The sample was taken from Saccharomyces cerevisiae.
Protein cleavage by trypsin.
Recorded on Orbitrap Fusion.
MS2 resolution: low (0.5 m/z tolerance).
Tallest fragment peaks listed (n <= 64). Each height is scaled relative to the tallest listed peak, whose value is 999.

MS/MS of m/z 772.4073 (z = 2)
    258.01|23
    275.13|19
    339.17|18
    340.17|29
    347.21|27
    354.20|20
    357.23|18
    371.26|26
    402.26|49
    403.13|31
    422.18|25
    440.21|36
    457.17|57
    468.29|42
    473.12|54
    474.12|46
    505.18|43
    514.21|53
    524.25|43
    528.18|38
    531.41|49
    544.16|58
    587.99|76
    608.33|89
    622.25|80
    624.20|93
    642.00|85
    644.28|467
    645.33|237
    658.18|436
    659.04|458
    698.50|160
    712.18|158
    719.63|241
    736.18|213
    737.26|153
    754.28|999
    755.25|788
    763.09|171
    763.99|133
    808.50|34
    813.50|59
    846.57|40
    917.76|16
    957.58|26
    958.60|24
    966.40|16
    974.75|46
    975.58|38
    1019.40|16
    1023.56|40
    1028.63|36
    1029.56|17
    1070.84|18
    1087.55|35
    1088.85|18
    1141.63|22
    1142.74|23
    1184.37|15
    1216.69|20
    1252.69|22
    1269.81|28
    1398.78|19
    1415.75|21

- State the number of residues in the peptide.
  Residues: 13.

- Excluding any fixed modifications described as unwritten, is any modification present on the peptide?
  Negative.

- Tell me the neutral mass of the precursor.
  Applying (m/z − 1.00728) × 2 yields 1542.800 Da.

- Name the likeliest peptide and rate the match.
  1. KAQELQDSQLQQK	secure

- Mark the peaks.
  644.28: y5, 645.33: y5 iso1, 763.09: precursor-18(2+), 698.50: b6, 813.50: b7, 457.17: b4, 846.57: y7, 440.21: b4-17, 1028.63: b9, 1087.55: y9, 1269.81: b11, 957.58: y8-17, 258.01: y2-17, 1141.63: b10, 1252.69: b11-17, 1415.75: y12, 275.13: y2, 1029.56: b9 iso1